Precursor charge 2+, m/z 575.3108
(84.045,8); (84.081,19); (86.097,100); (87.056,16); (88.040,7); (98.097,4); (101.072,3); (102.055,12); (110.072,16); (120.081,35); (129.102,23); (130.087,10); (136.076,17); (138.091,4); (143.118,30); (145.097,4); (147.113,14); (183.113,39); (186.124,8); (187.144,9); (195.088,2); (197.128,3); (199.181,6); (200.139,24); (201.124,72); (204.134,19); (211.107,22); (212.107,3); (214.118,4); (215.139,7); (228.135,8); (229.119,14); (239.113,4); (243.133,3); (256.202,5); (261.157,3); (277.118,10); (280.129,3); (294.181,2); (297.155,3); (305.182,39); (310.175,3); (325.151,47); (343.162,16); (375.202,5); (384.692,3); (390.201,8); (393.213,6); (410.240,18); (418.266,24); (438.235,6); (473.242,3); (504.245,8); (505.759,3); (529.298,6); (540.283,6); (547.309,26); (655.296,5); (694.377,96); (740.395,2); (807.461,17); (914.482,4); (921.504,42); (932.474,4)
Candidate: unknown
Neutral mass: 1148.607 Da

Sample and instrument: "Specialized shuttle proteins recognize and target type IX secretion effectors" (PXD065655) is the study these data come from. The sample originates from Flavobacterium johnsoniae. Proteins were subjected to digestion with trypsin. The measurements were made on Q Exactive Plus. Fragment m/z values are singly charged equivalents where a charge could be assigned, and as recorded otherwise.